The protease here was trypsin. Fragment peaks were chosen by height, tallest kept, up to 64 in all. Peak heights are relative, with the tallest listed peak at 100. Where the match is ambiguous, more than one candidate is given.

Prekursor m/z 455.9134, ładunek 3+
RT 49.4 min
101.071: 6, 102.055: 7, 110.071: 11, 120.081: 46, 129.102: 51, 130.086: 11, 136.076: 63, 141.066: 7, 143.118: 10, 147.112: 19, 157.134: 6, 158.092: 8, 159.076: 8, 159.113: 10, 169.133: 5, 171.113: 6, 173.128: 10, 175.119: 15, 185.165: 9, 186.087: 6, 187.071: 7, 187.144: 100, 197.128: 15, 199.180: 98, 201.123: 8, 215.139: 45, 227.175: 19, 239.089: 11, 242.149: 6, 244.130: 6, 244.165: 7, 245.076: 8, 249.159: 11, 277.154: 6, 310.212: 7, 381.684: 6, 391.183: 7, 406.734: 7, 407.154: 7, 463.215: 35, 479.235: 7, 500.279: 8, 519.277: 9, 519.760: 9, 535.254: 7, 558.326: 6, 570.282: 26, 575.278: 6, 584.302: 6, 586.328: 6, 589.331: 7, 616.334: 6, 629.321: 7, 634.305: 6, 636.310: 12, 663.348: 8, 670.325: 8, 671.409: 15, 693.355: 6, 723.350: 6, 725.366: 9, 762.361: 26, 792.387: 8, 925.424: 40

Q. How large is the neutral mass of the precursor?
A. By the relation M = (m/z − 1.00728) × 3, M is 1364.718 Da.

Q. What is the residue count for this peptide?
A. It has 12 residues.

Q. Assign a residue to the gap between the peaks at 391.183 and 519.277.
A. Subtraction gives 128.094, which matches the residue mass of lysine (K) (128.095).

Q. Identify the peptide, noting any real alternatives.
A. LITLYGADKKED
Assignment confidence: 0.99

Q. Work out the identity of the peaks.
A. 391.18 [y3], 519.28 [y4], 634.31 [y5], 762.36 [y7], 381.68 [y7(2+)], 925.42 [y8], 463.22 [y8(2+)], 519.76 [y9(2+)], 570.28 [y10(2+)], 227.18 [b2], 245.08 [y2-H2O], 310.21 [b3-H2O], 199.18 [a2], 407.15 [internal-YGAD], 102.06 [immonium E], 136.08 [immonium Y]

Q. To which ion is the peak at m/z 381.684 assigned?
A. m/z 381.684 = y7(2+); the last 7 residues (GADKKED), charge 2+.

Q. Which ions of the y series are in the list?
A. y3, y4, y5, y7, y8, y9 and y10.

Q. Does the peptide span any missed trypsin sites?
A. Missed after K9 and K10; count 2.